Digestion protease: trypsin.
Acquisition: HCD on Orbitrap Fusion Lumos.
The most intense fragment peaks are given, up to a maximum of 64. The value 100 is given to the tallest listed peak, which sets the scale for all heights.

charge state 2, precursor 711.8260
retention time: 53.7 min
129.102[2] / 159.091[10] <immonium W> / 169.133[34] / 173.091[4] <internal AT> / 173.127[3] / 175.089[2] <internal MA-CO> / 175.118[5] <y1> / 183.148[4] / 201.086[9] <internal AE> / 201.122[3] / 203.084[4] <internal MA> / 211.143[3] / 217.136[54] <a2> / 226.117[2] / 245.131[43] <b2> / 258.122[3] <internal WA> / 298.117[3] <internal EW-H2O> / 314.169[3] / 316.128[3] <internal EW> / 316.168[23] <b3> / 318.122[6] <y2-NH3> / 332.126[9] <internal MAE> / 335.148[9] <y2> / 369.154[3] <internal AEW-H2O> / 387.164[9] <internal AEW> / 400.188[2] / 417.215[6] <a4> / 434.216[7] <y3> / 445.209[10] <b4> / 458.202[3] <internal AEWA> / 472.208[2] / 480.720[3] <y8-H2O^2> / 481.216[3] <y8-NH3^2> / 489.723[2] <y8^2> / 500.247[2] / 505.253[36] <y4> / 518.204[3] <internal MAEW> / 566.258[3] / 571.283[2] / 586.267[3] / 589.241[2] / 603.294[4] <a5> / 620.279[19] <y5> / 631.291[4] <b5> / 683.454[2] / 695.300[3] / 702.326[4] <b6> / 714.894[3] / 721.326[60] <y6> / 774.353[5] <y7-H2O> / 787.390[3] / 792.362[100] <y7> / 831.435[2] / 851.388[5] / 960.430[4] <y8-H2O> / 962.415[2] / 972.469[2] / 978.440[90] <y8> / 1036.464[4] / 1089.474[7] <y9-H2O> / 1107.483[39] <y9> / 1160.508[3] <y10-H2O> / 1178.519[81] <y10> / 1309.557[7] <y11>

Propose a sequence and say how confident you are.
LMAEWATDAVC[Carbamidomethyl]R
Match confidence: secure

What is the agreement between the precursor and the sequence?
Theoretical m/z 711.8289; mass error -4.0 ppm.

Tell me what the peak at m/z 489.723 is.
The ion y8^2 gives the peak at m/z 489.723; it corresponds to the last 8 residues (WATDAVCR), charge 2+.

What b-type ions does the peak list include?
b2, b3, b4, b5 and b6.

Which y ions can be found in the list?
y1, y2, y3, y4, y5, y6, y7, y8, y9, y10 and y11.